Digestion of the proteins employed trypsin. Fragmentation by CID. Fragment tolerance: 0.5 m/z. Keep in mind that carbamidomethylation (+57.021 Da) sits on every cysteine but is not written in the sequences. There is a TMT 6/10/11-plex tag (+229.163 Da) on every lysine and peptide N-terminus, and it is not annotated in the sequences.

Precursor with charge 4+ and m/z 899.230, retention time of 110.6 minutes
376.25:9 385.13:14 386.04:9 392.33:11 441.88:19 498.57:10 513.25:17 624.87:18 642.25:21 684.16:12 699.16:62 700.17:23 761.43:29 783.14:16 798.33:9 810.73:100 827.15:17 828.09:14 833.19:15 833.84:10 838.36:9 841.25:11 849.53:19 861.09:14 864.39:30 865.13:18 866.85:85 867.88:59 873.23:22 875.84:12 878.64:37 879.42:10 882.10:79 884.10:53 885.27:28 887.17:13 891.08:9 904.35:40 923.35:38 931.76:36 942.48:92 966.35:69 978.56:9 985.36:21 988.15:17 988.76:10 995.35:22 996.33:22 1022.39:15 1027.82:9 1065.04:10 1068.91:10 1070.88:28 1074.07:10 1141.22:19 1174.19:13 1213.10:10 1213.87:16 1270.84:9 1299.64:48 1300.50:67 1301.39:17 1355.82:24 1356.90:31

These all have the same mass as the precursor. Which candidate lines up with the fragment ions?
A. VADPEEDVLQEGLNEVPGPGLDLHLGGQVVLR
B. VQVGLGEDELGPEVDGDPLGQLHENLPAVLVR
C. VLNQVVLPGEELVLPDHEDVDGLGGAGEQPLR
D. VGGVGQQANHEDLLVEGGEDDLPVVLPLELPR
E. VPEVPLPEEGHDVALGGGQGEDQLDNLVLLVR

VLNQVVLPGEELVLPDHEDVDGLGGAGEQPLR, option C. Matches among the b and y ions: 6 for A, 4 for B, 22 for C, 3 for D and 4 for E.

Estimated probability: 99%
Peaks accounted for:
| m/z | ion |
|---|---|
| 385.13 | y3+ |
| 513.25 | y4+ |
| 642.25 | y5+ |
| 684.16 | b4+ |
| 699.16 | y6+ |
| 700.17 | y6+ isotope |
| 783.14 | b5+ |
| 827.15 | y8+ |
| 866.85 | y25+++ or b14++ |
| 884.10 | y9+ |
| 885.27 | y9+ isotope |
| 931.76 | y18++ |
| 988.15 | y19++ |
| 995.35 | b7+ |
| 1213.10 | b20++ |
| 1270.84 | b21++ |
| 1300.50 | y25++ |
| 1356.90 | y26++ |